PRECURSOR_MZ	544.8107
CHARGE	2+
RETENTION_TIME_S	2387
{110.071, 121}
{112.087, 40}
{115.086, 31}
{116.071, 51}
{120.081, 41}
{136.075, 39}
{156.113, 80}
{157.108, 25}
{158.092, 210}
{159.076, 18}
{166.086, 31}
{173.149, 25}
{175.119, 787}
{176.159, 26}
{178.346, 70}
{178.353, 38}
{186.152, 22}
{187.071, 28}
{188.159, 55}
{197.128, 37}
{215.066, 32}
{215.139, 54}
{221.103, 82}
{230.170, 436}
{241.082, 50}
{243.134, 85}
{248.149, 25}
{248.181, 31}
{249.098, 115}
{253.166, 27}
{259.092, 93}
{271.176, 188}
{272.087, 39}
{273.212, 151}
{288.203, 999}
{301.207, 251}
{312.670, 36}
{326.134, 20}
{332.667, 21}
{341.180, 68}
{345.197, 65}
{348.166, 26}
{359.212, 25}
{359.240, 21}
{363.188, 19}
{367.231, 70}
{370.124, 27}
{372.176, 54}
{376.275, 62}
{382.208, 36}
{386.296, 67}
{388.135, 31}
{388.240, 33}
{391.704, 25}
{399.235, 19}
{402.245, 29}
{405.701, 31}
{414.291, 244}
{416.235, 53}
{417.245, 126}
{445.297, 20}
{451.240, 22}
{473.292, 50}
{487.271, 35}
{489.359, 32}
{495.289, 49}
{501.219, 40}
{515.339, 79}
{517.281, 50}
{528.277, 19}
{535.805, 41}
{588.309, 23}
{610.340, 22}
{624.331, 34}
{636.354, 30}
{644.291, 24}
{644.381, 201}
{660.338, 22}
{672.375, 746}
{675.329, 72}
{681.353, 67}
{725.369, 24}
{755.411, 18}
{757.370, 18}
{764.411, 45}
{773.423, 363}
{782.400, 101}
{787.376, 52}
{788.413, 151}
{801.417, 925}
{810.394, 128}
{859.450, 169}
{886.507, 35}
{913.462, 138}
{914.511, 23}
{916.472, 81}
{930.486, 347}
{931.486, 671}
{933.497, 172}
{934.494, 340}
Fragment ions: [(112.087, "imm(R-NH3)"), (157.108, "y1-H2O"), (158.092, "y1-NH3"), (175.119, "y1"), (215.139, "int(LE-CO)"), (230.170, "tag ion"), (241.082, "int(EE-H2O)"), (243.134, "int(LE)"), (259.092, "int(EE)"), (271.176, "y2-NH3"), (273.212, "a1"), (288.203, "y2"), (301.207, "b1"), (370.124, "int(EEE-H2O)"), (372.176, "int(LEE)"), (386.296, "a2"), (388.135, "int(EEE)"), (399.235, "y3-H2O"), (414.291, "b2"), (417.245, "y3"), (501.219, "int(LEEE)"), (515.339, "a3"), (528.277, "y4-H2O"), (535.805, "precursor-H2O^2"), (644.381, "a4"), (672.375, "b4"), (675.329, "y5"), (773.423, "a5"), (788.413, "y6"), (801.417, "b5"), (886.507, "a6"), (914.511, "b6")]
Top hit: (+229.16)-ALEEEIR (60%) / (+229.16)-ALEEELR (20%) / none of these (20%)
These differ only by I and L, which have the same mass.
Neutral mass: 1087.607 Da

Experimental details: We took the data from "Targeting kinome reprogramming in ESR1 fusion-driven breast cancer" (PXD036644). The study's record names Homo sapiens and Mus musculus. The sample: material: patient-derived xenograft tumor; clinical group: ER-positive breast cancer; fraction: 05. enzyme=trypsin. The fragmentation method was HCD, and the measurements were made on LTQ Orbitrap.